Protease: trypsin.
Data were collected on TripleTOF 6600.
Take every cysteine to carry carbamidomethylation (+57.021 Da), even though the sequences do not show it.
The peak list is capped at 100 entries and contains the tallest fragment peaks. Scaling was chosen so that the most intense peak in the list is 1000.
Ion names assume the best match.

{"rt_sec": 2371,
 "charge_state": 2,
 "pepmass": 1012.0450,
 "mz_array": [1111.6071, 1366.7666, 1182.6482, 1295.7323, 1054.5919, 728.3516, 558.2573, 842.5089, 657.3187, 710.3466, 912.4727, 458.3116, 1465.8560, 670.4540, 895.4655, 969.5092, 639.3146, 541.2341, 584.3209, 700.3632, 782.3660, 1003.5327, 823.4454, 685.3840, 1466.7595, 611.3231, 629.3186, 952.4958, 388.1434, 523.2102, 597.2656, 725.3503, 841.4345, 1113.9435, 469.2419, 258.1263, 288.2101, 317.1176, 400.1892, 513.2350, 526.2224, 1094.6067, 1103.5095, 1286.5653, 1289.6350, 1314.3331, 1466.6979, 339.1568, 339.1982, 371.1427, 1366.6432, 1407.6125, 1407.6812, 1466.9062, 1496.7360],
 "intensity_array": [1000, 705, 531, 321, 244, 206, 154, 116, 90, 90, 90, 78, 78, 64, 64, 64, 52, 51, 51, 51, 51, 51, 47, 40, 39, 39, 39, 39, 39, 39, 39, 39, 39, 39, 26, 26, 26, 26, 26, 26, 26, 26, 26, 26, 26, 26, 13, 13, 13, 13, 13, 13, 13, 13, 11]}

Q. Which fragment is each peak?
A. 458.31: y4; 670.45: y6 +LV; 842.51: y8 +GD; 1054.59: y10 +PD; 1111.61: y11 +G; 1182.65: y12 +A; 1295.73: y13 +L; 1366.77: y14 +A; 1465.86: y15 +V; 558.26: b6; 657.32: b7 +V; 728.35: b8 +A; 841.43: b9 +L; 912.47: b10 +A; 969.51: b11 +G; 1466.70: b16; 541.23: b6-NH3; 639.31: b7-H2O; 710.35: b8-H2O; 823.45: b9-H2O; 895.47: b10-NH3; 700.36: a8; 1003.53: precursor-NH3^2; 388.14: int ASND

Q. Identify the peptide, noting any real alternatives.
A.
1. IGASNDVALAGPDGDLVGILR (0.99)

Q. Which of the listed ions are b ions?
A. b6, b7, b8, b9, b10, b11 and b16.

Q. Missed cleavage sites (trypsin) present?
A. Zero.

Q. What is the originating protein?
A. sulfate adenylyltransferase (CEY00_Acc04563, A0A2R6RMK9), residues 161 to 181.